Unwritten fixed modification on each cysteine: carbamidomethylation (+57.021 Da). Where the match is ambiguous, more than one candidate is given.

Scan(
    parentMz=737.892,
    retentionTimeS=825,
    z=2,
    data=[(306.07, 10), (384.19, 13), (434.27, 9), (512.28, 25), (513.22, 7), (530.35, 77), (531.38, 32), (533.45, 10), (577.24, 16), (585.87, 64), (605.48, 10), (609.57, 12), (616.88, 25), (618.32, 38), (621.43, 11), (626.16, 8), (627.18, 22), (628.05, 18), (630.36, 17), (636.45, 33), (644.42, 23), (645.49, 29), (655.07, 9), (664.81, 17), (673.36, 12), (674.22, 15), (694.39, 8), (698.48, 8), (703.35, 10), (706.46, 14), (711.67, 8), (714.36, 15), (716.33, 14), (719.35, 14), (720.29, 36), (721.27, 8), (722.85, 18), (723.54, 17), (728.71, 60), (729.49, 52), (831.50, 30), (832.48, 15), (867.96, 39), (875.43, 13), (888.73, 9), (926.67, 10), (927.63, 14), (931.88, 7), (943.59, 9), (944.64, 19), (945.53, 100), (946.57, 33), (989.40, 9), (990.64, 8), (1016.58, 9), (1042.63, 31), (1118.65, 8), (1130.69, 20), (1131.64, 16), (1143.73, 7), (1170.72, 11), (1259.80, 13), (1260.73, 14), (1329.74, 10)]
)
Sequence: SKEGEISVDPTGKK
How sure: very strong, 99%
PTMs: none; Elemental formula: C62H107N17O24; Monoisotopic mass: 1473.7675 Da; Share of listed intensity explained: 40%; Backbone bonds with an ion: 9 of 13; Protein match: Uncharacterized protein YlxR (ylxR, P32728); Position in protein: 30-43; Measured neutral mass: 1473.769 Da
Explained peaks:
mz,ion
384.19,b(4)-H2O
530.35,y(5)
630.36,y(12)^2
644.42,b(6)
645.49,y(6)
694.39,y(13)^2
714.36,b(7)-NH3
728.71,parent-H2O^2
831.50,y(8)
832.48,y(8) 13C
944.64,y(9)
945.53,b(9)
946.57,b(9) 13C
1042.63,b(10)
1130.69,y(11)
1131.64,y(11) 13C
1143.73,b(11)
1259.80,y(12)

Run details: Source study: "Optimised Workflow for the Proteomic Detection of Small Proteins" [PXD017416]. The biological material was derived from Bacillus subtilis subsp. subtilis str. 168. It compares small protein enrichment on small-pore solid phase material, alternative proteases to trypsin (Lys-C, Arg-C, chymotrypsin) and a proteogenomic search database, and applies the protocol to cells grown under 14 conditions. Conditions of this sample: strain: 168 trp+; material: cells (intracellular proteins); extract: Arg-C digest; method: LTQ Orbitrap Elite, CID. The digest was prepared with trypsin. MS/MS fragmentation: CID. Fragment masses are of low resolution, good to about 0.5 m/z.